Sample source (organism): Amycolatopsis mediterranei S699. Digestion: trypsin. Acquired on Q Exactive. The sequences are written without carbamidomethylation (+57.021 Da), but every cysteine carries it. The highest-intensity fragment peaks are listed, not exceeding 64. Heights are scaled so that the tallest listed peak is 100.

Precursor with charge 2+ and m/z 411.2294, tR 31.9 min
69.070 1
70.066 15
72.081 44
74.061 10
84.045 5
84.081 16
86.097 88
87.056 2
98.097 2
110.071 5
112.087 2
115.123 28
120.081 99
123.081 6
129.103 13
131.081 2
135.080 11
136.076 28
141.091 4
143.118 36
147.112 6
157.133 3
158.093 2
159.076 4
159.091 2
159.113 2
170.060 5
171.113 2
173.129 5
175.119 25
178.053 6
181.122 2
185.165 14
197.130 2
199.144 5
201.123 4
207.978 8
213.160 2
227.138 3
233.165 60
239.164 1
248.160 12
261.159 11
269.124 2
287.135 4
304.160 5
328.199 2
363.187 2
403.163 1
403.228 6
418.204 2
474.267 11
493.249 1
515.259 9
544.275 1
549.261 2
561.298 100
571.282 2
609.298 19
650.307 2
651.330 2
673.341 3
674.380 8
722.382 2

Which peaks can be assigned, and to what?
{"Imm-V": 72.081, "Imm-E-H2O": 84.045, "Imm-L/I": 86.097, "Imm-R-NH3": 112.087, "Imm-F": 120.081, "int SA-CO": 131.081, "int AV-CO": 143.118, "y1-NH3": 158.093, "int SA": 159.076, "int AV": 171.113, "int LS-CO": 173.129, "y1": 175.119, "int LS": 201.123, "a2": 233.165, "b2": 261.159, "y2-NH3": 287.135, "y2": 304.160, "y3": 403.228, "y4": 474.267, "y5-NH3": 544.275, "y5": 561.298, "y6": 674.380}

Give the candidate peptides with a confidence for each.
FLSAVER
Confidence: secure
Other possibilities: n/a

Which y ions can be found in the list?
y1, y2, y3, y4, y5 and y6.

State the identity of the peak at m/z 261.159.
m/z 261.159 is identified as b2, representing the first 2 residues (FL), charge 1+.